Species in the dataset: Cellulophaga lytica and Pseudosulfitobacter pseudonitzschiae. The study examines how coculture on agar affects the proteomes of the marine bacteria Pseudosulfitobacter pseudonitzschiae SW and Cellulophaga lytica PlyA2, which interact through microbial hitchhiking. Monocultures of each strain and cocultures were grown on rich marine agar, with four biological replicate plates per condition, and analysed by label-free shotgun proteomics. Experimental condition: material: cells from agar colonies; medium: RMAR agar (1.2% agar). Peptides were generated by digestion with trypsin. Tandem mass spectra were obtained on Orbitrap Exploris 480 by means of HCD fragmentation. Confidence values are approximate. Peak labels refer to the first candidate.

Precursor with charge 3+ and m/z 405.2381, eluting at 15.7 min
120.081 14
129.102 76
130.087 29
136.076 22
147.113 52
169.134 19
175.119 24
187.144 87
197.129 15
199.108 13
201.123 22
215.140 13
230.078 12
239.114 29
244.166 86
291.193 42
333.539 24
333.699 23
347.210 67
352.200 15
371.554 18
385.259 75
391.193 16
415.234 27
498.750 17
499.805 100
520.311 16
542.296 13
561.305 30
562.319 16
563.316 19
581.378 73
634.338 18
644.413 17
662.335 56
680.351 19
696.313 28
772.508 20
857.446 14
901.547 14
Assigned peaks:
y1 147.113
y2 244.166
y4 520.311
y9^3 371.554
b2 239.114
b3 352.200
b7 857.446
y1-H2O 129.102
y1-NH3 130.087
Imm-Y 136.076
Shortlist:
#1 THIKDVYIPK (99%)
Mods: none
Precursor error: +4.8 ppm
Explained intensity: 28%
Protein match: Magnesium transporter MgtE (Celly_1763, F0RBG5)
Protein positions: 199-208
Organism: Cellulophaga lytica
Precursor neutral mass: 1212.692 Da
Residues whose order the peaks leave open: K4-V6